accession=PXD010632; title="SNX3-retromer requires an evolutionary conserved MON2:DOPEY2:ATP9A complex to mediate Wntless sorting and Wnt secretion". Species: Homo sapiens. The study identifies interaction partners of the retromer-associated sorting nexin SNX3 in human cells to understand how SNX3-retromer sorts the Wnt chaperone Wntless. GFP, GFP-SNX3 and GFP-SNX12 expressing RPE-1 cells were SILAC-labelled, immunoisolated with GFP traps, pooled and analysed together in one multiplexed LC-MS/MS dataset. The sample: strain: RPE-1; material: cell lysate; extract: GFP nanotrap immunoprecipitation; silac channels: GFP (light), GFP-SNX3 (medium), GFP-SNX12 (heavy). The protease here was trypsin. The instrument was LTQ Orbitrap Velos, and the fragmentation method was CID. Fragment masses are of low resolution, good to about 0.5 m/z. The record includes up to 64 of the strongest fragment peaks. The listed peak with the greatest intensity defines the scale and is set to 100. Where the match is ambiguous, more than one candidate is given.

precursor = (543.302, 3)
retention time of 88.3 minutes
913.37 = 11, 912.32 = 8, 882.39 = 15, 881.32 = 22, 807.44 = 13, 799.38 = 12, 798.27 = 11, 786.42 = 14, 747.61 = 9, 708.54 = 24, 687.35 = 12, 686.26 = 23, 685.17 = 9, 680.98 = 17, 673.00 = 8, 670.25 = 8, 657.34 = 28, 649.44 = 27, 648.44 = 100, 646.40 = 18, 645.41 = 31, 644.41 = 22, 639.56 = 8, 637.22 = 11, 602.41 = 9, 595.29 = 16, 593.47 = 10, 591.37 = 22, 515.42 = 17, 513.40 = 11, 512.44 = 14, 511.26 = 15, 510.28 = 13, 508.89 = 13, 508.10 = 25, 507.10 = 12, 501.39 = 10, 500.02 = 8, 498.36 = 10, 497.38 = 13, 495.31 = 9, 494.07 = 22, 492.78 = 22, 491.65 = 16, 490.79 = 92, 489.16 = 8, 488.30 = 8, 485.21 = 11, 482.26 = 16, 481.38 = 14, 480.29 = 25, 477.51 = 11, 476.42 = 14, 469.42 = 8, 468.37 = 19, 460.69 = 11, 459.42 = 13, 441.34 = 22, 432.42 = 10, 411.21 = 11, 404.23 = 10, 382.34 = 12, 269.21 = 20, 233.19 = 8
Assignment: HNELTGDNVGPLILK(+8)
P(correct): 0.99
PTMs: a heavy SILAC label on K15; Calculated monoisotopic mass: 1626.8821 Da; Matched intensity: 31%; Cleavages seen: 5 of 14; Protein match: CDGSH iron-sulfur domain-containing protein 2 (CISD2, Q8N5K1); Organism: Homo sapiens; Residues the ladder does not order: H1-T5, G6-N8, P11-I13, L14-K15
Annotation:
441.34	b8 2+
490.79	b9 2+
591.37	y5
595.29	b5
648.44	y6
649.44	y6 isotope
680.98	b13 2+
881.32	b8
882.39	b8 isotope